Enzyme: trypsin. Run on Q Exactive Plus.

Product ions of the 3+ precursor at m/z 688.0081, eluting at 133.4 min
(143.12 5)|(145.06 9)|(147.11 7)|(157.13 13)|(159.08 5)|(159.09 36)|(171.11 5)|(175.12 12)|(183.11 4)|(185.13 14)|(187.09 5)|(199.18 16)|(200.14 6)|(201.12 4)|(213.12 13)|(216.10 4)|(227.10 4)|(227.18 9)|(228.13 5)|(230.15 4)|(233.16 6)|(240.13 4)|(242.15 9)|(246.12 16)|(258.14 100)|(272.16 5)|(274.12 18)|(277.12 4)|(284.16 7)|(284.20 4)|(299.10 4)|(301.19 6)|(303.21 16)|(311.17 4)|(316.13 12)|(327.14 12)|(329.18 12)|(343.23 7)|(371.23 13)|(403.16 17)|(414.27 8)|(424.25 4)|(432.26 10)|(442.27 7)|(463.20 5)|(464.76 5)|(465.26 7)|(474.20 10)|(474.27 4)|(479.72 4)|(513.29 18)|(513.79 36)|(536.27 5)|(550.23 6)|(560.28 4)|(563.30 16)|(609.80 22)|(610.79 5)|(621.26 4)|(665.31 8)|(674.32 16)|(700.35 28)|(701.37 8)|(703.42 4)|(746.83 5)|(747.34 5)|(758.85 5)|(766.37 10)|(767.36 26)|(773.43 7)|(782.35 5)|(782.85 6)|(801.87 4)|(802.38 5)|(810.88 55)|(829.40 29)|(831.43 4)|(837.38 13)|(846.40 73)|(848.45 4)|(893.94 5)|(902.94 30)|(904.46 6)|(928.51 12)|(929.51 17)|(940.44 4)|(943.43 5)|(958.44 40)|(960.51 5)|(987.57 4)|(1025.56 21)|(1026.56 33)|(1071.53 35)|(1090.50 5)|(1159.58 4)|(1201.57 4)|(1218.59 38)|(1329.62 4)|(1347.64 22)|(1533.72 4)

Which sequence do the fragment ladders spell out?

Precursor neutral mass is 2061.002 Da (m/z 688.0081, charge state 3+).

Here is the y series, read from the C-terminus and starting from water plus a proton (19.018):
y1 147.11: +128.09 = K
y2 303.21: +156.10 = R
y3 432.26: +129.05 = E
y4 563.30: +131.04 = M
y5 700.35: +137.05 = H
y6 829.40: +129.05 = E
y7 958.44: +129.04 = E
y8 1071.53: +113.09 = L/I
y9 1218.59: +147.06 = F
y10 1347.64: +129.05 = E
y11 1533.72: +186.08 = W
Between the last y ion and the whole peptide (MH+): 528.29 = a gap (residues unknown)

b series read N-terminus first; origin at a proton (1.007):
b2 145.06: +144.05 = possibly G + S (order not shown)
b3 258.14: +113.08 = L/I
b4 371.23: +113.09 = L/I
b5 442.27: +71.04 = A

From b 442.27, y 1533.72 and the neutral mass: 87.03 = S

From these steps alone: <gap 144.05>LLASWEFLEEHMERK. Read L as L or I.

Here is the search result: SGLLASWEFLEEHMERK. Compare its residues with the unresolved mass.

The gap of 144.05 is SG, calculated 144.053.
Whole peptide: calculated 2060.999 Da, measured 2061.002.

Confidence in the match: confident, 99%
Marked peaks: 258.14 b3, 846.40 y13++, 810.88 y12++, 958.44 y7, 1218.59 y9, 159.09 imm W, 1071.53 y8, 902.94 y14++, 829.40 y6, 700.35 y5, 767.36 y11++, 609.80 y9++, 1347.64 y10, 274.12 internal-SW, 403.16 internal-SWE, 674.32 y10++, 303.21 y2, 563.30 y4, 246.12 internal-SW-CO, 199.18 internal-LL-CO, 185.13 internal-LA, 371.23 b4, 157.13 internal-LA-CO, 837.38 y13-H2O++, 316.13 internal-WE, 432.26 y3, 474.20 internal-ASWE, 227.18 internal-LL, 145.06 b2, 414.27 a5, 665.31 y10-H2O++, 147.11 y1, 343.23 a4, 442.27 b5, 550.23 internal-SWEF, 802.38 y12-H2O++ 13C, 758.85 y11-NH3++, 272.16 internal-LAS, 143.12 internal-GL-CO, 893.94 y14-H2O++, 463.20 internal-WEF, 536.27 y8++, 159.08 internal-AS, 171.11 internal-GL, 801.87 y12-H2O++, 284.20 internal-GLL, 240.13 b3-H2O, 1201.57 y9-NH3, 1533.72 y11, 230.15 a3, 479.72 y7++, 1329.62 y10-H2O, 424.25 b5-H2O, 277.12 internal-EF, 940.44 y7-H2O